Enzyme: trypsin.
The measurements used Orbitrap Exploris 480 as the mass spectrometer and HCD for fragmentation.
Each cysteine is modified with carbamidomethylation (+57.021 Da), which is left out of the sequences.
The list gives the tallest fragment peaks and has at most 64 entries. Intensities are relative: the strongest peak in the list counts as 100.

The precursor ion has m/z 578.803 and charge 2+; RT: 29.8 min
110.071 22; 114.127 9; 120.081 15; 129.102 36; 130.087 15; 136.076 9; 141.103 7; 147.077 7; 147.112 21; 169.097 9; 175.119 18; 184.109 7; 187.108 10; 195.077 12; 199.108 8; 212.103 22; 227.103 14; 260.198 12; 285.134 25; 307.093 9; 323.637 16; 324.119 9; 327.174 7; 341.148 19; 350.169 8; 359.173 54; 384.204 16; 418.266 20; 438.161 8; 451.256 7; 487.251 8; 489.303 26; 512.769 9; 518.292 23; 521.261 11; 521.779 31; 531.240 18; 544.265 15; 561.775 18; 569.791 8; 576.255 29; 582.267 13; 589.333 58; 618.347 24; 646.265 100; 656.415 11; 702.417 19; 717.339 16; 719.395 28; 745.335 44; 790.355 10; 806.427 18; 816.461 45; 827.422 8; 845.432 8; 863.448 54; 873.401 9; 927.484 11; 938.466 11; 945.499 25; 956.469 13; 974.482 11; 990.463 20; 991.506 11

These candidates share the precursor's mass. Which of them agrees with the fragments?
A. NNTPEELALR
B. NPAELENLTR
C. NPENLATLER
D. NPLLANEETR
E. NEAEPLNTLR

Final answer: C, NPENLATLER. Matched b and y ions stand at 2 for A, 4 for B, 9 for C, 4 for D and 2 for E.

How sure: firm
Fragment annotation: 175.119 (y1), 518.292 (y4), 589.333 (y5), 702.417 (y6), 816.461 (y7), 945.499 (y8), 521.779 (y9++), 212.103 (b2), 341.148 (b3), 927.484 (y8-H2O), 512.769 (y9-H2O++), 195.077 (b2-NH3), 324.119 (b3-NH3), 438.161 (b4-NH3), 184.109 (a2), 569.791 (precursor-H2O++)